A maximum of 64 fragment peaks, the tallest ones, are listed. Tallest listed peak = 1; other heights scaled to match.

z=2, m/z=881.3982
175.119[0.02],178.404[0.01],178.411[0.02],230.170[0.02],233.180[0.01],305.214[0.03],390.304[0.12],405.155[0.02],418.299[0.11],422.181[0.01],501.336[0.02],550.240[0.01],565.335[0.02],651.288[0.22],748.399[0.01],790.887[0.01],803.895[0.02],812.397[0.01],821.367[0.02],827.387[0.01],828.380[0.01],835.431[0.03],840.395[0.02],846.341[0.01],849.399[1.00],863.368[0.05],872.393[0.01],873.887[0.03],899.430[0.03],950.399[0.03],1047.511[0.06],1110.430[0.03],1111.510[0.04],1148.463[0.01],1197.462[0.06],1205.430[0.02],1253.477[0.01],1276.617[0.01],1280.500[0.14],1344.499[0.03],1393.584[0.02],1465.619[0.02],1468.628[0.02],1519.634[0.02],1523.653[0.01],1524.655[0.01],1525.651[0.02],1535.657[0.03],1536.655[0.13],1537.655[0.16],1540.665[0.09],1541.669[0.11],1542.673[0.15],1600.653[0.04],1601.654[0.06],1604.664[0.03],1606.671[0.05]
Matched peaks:
175.119,y1
422.181,y3
550.240,y4
651.288,y5
863.368,y7
950.399,y8
1110.430,y9
1197.462,y10
1344.499,y11
418.299,b1
565.335,b2
812.397,b4
899.430,b5
1111.510,b7
405.155,y3-17
846.341,y7-17
1280.500,y11-64
501.336,b2-64
748.399,b4-64
835.431,b5-64
1047.511,b7-64
1276.617,b9-64
390.304,a1
849.399,prec-64^2+
872.393,prec-18^2+
305.214,cleaved tag
Assignment: (tmtpro)-IM(ox)SC(cam)SPDTQC(cam)SR - 99%
Calculated monoisotopic mass: 1760.7816 Da; Precursor mass error: +0.1 ppm; Share of listed intensity explained: 64%; Source protein: (E3-independent) E2 ubiquitin-conjugating enzyme (UBE2O, Q9C0C9); Position in protein: 397-408; Order not shown by the fragments: P6-D7, C10-S11

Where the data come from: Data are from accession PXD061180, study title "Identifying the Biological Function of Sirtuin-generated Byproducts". In terms of species, the sample is from Homo sapiens. Recorded for this sample: strain: HCT116; material: cell lysate; extract: soluble fraction after 48-58 °C heat gradient; multiplexed treatments: water control, O-acetyl-ADP-ribose, ADP-ribose, nicotinamide, NAD, AMP (1 mM each). Digested with trypsin. Recorded with HCD fragmentation (instrument: Orbitrap Fusion Lumos).